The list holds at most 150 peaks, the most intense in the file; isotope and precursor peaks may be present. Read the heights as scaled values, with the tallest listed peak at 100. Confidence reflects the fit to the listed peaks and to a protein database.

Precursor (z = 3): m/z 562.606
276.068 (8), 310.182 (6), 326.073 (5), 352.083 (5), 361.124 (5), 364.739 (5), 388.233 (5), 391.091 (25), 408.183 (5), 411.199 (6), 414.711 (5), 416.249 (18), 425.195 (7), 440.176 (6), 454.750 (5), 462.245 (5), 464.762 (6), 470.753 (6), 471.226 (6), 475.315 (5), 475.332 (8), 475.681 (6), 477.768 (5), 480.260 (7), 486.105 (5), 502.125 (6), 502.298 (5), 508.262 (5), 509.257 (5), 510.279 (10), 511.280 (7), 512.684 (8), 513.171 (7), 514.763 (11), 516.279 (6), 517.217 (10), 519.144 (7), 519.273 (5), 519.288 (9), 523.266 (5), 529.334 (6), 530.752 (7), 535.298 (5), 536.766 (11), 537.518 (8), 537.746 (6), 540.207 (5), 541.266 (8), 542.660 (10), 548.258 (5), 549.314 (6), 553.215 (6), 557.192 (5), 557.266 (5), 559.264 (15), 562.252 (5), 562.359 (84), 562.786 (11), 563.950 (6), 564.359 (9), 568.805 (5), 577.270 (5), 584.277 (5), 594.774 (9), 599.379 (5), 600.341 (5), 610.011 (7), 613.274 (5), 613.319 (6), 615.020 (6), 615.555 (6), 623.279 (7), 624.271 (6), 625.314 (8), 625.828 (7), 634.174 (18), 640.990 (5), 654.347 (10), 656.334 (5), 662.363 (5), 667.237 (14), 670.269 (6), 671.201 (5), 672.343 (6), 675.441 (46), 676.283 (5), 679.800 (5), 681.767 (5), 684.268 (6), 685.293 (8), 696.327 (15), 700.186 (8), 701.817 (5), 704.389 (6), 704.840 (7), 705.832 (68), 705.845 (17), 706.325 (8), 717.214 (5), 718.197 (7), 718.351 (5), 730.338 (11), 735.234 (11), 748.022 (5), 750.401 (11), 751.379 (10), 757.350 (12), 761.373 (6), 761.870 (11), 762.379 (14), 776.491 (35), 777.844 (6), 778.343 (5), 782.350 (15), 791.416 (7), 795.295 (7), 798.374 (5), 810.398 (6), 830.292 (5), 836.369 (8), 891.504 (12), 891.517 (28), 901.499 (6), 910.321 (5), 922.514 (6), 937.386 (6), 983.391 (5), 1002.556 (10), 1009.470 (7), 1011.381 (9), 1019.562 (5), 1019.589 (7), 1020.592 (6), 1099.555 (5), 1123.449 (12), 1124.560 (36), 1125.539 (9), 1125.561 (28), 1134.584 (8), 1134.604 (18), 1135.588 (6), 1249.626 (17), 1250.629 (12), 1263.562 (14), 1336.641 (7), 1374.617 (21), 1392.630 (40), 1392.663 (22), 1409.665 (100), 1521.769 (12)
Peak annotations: 391.091 -> int. C(cam)DN(deam); 416.249 -> int. ISSK; 475.332 -> y4; 625.314 -> y11²⁺; 667.237 -> b5; 675.441 -> y6; 696.327 -> y12-H2O²⁺; 761.870 -> y13²⁺; 776.491 -> y7; 795.295 -> b6; 891.517 -> y8; 910.321 -> b7; 1002.556 -> y9-NH3; 1011.381 -> b8; 1019.589 -> y9; 1020.592 -> y9 isotope; 1134.604 -> y10; 1249.626 -> y11; 1250.629 -> y11 isotope; 1392.630 -> y12-NH3; 1409.665 -> y12
First choice: YIC(cam)DN(deam)QDTISSKLK (confidence 85%); else YIC(cam)DNQ(deam)DTISSKLK (confidence 15%)
Same sequence; the site is what is uncertain.
Modified residues: carbamidomethylation on C3 and deamidation on N5 | Elemental formula: C71H116N18O27S | Theoretical neutral mass: 1684.7978 Da | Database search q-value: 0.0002 | Order not fixed by the main ion series: I9-S10, S11-K14

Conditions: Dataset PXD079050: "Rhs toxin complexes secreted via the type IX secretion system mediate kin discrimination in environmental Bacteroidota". The sample under study is from Chryseobacterium nematophagum. Sample details: material: culture supernatant (secreted proteins); time: overnight culture; extract: TCA precipitation. Proteins were proteolysed with trypsin. These spectra were measured on timsTOF HT.